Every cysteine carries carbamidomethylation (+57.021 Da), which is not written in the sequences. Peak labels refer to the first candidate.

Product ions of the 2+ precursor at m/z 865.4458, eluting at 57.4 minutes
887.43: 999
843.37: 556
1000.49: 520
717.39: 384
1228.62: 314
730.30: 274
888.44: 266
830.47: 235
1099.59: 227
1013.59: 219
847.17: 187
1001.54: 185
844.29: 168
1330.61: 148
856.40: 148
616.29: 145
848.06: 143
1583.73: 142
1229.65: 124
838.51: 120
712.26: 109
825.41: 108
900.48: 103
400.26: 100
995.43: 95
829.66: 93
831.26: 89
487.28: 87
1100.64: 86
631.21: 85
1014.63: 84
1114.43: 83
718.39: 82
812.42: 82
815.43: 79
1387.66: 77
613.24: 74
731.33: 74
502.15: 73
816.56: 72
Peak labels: 400.26 [y4]; 487.28 [y5]; 502.15 [b5]; 613.24 [b6-18]; 616.29 [y6]; 631.21 [b6]; 712.26 [b7-18]; 717.39 [y7]; 718.39 [y7 13C]; 730.30 [b7]; 731.33 [b7 13C]; 812.42 [y8-18]; 825.41 [b8-18]; 830.47 [y8]; 843.37 [b8]; 844.29 [b8 13C]; 856.40 [prec-18^2]; 887.43 [y9]; 888.44 [y9 13C]; 900.48 [b9]; 995.43 [b10-18]; 1000.49 [y10]; 1001.54 [y10 13C]; 1013.59 [b10]; 1014.63 [b10 13C]; 1099.59 [y11]; 1100.64 [y11 13C]; 1114.43 [b11]; 1228.62 [y12]; 1229.65 [y12 13C]; 1330.61 [b13]; 1387.66 [b14]; 1583.73 [b16]
Best hit: TGEDVEVIGLTESGPVK
Confidence: 99%
Could also be: n/a
PTMs: none; Chemical formula: C74H124N18O29; Error: -0.6 ppm; Intensity explained: 89%; Cleavages seen: 11 of 16; Measured neutral mass: 1728.877 Da; Order not fixed by the main ion series: T1-V5, P15-V16

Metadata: The enzyme used for digestion was trypsin. Fragmented by CID. MS2 resolution: low (0.5 m/z tolerance).